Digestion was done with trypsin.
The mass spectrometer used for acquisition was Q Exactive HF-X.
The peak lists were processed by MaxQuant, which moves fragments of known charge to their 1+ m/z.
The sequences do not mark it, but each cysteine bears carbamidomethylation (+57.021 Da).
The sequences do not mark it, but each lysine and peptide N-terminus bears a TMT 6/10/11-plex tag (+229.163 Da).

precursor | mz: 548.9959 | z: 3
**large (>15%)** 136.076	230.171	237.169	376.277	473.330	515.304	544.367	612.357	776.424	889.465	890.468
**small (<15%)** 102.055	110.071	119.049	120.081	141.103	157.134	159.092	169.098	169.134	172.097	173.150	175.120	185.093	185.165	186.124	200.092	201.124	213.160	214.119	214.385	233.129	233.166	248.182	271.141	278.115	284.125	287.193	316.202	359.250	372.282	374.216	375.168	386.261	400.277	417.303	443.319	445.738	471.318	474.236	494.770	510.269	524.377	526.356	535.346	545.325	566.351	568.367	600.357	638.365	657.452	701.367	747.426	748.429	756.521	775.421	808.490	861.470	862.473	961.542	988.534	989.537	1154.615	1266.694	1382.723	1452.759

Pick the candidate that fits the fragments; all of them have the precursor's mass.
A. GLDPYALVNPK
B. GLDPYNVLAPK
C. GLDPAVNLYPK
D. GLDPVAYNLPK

Answer B: GLDPYNVLAPK.

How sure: near certain, 99%
Fragment matches:
376.277: y1
473.330: y2
237.169: y2++
544.367: y3
657.452: y4
756.521: y5
287.193: b1
400.277: b2
515.304: b3
612.357: b4
775.421: b5
889.465: b6
988.534: b7
359.250: y1-NH3
526.356: y3-H2O
372.282: a2
747.426: a5
861.470: a6
141.103: internal-AP-CO
169.098: internal-AP
185.165: internal-VL-CO
186.124: internal-NV-CO
213.160: internal-VL
214.119: internal-NV
278.115: internal-YN
375.168: internal-PYN
474.236: internal-PYNV
136.076: Imm-Y
230.171: whole tag